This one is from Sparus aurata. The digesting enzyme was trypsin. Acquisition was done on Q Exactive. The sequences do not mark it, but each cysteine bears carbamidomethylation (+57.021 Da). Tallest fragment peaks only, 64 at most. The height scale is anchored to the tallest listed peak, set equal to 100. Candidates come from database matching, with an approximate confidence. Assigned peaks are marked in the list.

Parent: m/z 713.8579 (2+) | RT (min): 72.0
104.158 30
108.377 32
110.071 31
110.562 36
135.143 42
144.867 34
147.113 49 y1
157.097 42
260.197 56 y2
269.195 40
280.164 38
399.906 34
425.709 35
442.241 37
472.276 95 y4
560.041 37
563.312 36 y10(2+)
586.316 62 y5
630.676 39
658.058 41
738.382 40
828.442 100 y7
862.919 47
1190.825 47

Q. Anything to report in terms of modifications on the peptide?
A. Nope.

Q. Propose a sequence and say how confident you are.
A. ADDPSLLENPDIK (prob. 99%)